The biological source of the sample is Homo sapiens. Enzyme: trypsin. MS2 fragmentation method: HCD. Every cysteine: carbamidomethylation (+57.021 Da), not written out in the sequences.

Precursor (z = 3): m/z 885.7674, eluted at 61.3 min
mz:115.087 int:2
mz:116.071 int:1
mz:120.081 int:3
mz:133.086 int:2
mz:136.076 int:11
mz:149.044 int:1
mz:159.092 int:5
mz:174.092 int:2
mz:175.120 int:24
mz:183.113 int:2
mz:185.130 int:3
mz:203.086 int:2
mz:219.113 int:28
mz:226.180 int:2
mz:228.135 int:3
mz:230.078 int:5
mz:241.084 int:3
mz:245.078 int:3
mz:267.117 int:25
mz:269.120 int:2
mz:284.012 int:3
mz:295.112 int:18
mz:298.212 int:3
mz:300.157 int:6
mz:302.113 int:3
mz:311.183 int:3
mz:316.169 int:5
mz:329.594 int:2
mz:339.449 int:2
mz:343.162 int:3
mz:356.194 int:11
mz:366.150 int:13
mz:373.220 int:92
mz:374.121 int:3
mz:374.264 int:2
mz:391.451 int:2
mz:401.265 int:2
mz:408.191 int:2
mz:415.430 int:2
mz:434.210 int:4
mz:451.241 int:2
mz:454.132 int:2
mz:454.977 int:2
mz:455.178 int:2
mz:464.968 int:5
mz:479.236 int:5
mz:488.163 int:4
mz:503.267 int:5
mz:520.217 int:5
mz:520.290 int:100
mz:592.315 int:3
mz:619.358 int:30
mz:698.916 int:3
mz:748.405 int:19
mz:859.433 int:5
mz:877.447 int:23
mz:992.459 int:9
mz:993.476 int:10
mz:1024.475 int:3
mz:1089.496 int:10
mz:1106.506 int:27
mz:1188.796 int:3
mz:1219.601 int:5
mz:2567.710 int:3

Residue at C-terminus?
It is arginine (R).

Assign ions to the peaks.
y4 = 520.290; y3 = 373.220; y5 = 619.358; y9 = 1106.506; a2 = 267.117; y1 = 175.120; y7 = 877.447; y6 = 748.405; b2 = 295.112; b3 = 366.150; imm(Y) = 136.076; y3-NH3 = 356.194; y9-NH3 = 1089.496; internal IEG = 300.157; b4 = 479.236; y10 = 1219.601; internal ND = 230.078; y7-H2O = 859.433; y4-NH3 = 503.267; imm(W) = 159.092; internal MAL = 316.169; internal NDEE = 488.163; internal IN = 228.135; internal DEE = 374.121; internal ALL = 298.212; internal AL = 185.130; imm(F) = 120.081; b8 = 1024.475; internal DW = 302.113; internal DE = 245.078; internal IND = 343.162; b5 = 592.315; internal MA = 203.086; a4 = 451.241

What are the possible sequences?
YMALLMDWIEGLINDEEVFPTR
Estimated confidence: 0.99

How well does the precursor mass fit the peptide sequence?
With a calculated m/z of 885.7660, the error comes to +1.6 ppm.

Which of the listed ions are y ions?
y1, y3, y4, y5, y6, y7, y9 and y10.

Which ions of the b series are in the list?
b2, b3, b4, b5 and b8.

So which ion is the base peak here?
The ion y4 accounts for m/z 520.290: the last 4 residues (FPTR), charge 1+.